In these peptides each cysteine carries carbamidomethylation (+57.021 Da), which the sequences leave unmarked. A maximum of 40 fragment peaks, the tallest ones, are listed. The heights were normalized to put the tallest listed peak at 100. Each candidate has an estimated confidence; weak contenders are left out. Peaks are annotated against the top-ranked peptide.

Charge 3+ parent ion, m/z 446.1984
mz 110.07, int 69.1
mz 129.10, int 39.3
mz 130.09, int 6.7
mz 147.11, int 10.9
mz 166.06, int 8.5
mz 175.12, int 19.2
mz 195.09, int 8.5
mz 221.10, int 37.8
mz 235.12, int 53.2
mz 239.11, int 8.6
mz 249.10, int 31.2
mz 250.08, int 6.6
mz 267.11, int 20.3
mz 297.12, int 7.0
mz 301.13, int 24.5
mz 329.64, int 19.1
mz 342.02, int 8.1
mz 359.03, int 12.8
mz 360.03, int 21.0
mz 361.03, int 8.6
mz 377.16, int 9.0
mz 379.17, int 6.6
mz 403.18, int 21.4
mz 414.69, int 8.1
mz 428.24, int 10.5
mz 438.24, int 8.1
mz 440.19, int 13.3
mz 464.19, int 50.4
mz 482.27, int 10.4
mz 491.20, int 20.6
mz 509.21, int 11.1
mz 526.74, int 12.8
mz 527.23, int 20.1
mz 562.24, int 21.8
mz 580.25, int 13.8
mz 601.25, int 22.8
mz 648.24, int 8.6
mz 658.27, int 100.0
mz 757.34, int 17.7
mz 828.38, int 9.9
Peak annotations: y1 +R = 175.12, y3 +CE = 464.19, y4 +H = 601.25, y4²⁺ = 301.13, y5 +G = 658.27, y5²⁺ = 329.64, y6 +V = 757.34, y6²⁺ = 379.17, y7 +A = 828.38, y7²⁺ = 414.69, y10³⁺ +HQN = 403.18, b2 +EH = 267.11, b4 +QN = 509.21, b5 +A = 580.25, y9-H2O²⁺ = 526.74, y9-NH3²⁺ = 527.23, b2-H2O = 249.10, b3-H2O = 377.16, b4-H2O = 491.20, b5-H2O = 562.24, a2 = 239.11, p-H2O³⁺ = 440.19, GH internal = 195.09, H immonium = 110.07
Matches:
1. EHQNAVGHCER, 99%
Mods: only the fixed ones; Precursor error: -0.3 ppm; Matched intensity: 68%; Measured neutral mass: 1335.573 Da; Residues the ladder does not order: Q3-N4, C9-E10

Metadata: Protease used: trypsin. Tandem mass spectra were obtained on Orbitrap Exploris 480 by means of HCD fragmentation.